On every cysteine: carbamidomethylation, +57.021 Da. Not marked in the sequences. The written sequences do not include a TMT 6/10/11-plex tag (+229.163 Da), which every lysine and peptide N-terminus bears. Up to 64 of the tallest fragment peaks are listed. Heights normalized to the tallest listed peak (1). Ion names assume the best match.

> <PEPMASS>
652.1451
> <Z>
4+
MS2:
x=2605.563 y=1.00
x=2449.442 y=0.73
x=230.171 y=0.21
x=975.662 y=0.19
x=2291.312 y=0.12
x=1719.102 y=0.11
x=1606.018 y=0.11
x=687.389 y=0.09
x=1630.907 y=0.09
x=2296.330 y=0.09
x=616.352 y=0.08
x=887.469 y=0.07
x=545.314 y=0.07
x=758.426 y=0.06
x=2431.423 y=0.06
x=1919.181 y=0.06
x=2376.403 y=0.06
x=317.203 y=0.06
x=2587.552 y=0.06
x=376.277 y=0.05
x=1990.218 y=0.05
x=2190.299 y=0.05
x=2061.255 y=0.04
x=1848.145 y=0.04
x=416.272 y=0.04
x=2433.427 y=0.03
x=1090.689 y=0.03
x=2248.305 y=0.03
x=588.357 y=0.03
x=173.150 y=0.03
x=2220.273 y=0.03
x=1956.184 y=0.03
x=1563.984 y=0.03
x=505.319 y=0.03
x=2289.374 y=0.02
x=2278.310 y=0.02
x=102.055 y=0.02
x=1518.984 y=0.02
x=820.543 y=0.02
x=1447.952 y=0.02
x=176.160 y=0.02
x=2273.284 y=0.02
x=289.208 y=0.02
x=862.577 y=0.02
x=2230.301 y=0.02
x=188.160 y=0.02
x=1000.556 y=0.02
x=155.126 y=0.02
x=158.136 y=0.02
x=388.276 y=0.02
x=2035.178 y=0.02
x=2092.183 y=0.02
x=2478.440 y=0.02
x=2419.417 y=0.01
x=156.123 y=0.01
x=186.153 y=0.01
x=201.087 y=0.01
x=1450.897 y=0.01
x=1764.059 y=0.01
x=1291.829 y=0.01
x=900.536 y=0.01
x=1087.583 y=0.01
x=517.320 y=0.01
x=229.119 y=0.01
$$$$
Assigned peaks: 376.28: y1; 505.32: y2; 862.58: y3; 975.66: y4; 1090.69: y5; 1447.95: y6; 1518.98: y7; 1606.02: y8; 1719.10: y9; 1848.15: y10; 1919.18: y11; 1990.22: y12; 2061.26: y13; 2190.30: y14; 2289.37: y15; 317.20: b1; 416.27: b2; 545.31: b3; 616.35: b4; 687.39: b5; 758.43: b6; 887.47: b7; 1000.56: b8; 1087.58: b9; 1630.91: b12; 2230.30: b15; 289.21: a1; 388.28: a2; 517.32: a3; 588.36: a4; 2605.56: parent; 102.06: Imm-E; 230.17: tag ion
Assignment: SVEAAAELSAKDLKEK
How sure: 0.99
Modifications: only the fixed ones | Calculated monoisotopic mass: 2604.5510 Da | Error: +0.1 ppm | Bond coverage: 15 of 15 | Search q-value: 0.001 | Species: Homo sapiens | Stretches of unproven order: none

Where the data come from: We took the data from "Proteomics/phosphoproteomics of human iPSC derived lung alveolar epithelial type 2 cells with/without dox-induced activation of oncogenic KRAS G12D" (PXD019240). Sample from Homo sapiens. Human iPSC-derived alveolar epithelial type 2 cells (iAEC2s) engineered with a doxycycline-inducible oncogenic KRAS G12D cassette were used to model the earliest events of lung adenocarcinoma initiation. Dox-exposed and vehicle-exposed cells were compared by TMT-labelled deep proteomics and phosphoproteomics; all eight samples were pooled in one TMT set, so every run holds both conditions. Recorded for this sample: strain: iPSC line with NKX2-1 GFP and SFTPC tdTomato reporters; material: iPSC-derived alveolar epithelial type 2 cells; genotype: doxycycline-inducible KRAS G12D in AAVS1; extract: whole proteome; tmt mix: doxycycline vs vehicle. The digestion used trypsin. MS instrument: Q Exactive HF-X. Multiply charged fragments may be listed at their singly charged m/z, since the data were charge-deconvoluted.